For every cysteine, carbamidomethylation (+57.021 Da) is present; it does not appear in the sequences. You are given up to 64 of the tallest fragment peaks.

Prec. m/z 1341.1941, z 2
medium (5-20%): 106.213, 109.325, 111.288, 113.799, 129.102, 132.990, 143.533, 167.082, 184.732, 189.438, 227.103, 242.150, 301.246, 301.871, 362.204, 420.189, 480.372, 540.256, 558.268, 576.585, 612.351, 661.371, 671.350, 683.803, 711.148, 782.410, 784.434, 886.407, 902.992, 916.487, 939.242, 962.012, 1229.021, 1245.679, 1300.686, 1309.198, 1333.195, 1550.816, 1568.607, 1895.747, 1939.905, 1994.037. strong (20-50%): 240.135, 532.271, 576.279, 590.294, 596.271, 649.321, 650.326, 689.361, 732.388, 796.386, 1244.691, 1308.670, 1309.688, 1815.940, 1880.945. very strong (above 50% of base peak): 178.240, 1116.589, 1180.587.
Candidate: VSAW(kyn)AGIINSELQKPTSVSLSM(ox)TNK [0.40]; something unlisted [0.60]
Measured neutral mass: 2680.374 Da
What each peak is:
- 362.20: y3
- 596.27: y5
- 796.39: y7
- 1180.59: y11
- 576.28: b6
- 689.36: b7
- 916.49: b9
- 129.10: y1-H2O
- 532.27: y5-CH4SO
- 732.39: y7-CH4SO
- 1116.59: y11-CH4SO
- 1244.69: y12-CH4SO
- 1815.94: y17-CH4SO
- 240.14: b3-H2O
- 558.27: b6-H2O
- 671.35: b7-H2O
- 784.43: b8-H2O
- 661.37: a7
- 1309.20: precursor-CH4SO(2+)
- 242.15: internal AGI
- 420.19: internal SAW(kyn)A

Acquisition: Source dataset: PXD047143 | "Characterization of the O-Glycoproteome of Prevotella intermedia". Material from Prevotella intermedia ATCC 25611 = DSM 20706 was analysed. Digestion of the proteins employed trypsin. How were the spectra acquired? On Orbitrap Fusion Lumos, using HCD.